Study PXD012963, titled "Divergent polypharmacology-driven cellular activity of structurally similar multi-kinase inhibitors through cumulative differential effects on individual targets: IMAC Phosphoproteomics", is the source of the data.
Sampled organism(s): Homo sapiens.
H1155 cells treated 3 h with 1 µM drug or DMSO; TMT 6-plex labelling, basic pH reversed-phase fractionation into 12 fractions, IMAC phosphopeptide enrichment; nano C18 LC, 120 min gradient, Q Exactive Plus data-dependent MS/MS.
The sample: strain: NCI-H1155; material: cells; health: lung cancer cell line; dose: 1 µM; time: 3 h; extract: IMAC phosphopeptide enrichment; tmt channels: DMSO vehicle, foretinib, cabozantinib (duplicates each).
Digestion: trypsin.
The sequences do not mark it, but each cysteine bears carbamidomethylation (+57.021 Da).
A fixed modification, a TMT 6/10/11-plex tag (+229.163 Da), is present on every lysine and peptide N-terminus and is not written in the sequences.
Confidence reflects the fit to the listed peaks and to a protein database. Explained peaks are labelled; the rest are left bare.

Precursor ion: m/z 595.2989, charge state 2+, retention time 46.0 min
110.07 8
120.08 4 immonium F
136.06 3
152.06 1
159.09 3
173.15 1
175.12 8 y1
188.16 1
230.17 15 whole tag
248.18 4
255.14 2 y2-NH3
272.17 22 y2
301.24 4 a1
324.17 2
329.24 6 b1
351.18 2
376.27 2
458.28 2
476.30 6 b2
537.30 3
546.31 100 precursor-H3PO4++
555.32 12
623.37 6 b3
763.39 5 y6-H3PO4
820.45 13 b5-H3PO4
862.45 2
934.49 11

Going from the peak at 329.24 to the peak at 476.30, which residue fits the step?
They sit 147.06 apart, and that matches phenylalanine (F) (residue mass 147.07).

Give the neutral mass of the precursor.
1188.583 Da, the result of (m/z minus 1.00728) times 2.

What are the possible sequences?
1. VFFQS(ph)PR, probability 0.99

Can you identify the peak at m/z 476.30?
The annotation at m/z 476.30 is b2, which stands for the first 2 residues (VF), charge 1+.

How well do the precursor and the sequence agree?
The m/z calculates to 595.3021, so the error is -5.3 ppm.

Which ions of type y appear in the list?
y1 and y2.